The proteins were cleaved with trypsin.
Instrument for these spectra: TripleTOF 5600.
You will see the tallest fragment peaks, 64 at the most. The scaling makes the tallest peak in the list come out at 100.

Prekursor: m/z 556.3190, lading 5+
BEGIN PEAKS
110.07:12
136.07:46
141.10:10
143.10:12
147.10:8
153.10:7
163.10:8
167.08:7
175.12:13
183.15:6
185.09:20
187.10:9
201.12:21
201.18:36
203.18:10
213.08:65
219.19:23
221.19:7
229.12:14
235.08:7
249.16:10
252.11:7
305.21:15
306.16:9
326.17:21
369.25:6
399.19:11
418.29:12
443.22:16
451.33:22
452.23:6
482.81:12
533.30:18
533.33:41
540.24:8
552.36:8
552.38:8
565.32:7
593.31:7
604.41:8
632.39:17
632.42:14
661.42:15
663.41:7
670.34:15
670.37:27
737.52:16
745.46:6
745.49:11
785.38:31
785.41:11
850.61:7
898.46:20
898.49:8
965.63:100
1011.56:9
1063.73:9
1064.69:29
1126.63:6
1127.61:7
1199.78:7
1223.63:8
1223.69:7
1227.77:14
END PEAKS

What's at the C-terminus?
Arginine, i.e. R.

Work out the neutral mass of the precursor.
2776.559 Da, i.e. (m/z − 1.00728) × 5.

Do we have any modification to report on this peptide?
Yes, the peptide has an iTRAQ 8-plex tag on the N-terminus and an iTRAQ 8-plex tag on K1.

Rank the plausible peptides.
(itraq8)-K(itraq8)LDVYIDVPDIIDINHMR [0.99]

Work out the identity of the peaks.
175.12 y1
306.16 y2
443.22 y3
540.24 y4-NH3
670.34 y5
737.52 b1
785.38 y6
850.61 b2
898.46 y7
965.63 b3
1011.56 y8
1064.69 b4
1223.63 y10
1227.77 b5

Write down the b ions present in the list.
b1, b2, b3, b4 and b5.

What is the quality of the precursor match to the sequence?
Theoretical m/z = 556.3154, thus error = +6.4 ppm.

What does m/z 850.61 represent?
What appears at m/z 850.61 is b2, namely the first 2 residues (KL), charge 1+.

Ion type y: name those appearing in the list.
y1, y2, y3, y5, y6, y7, y8 and y10.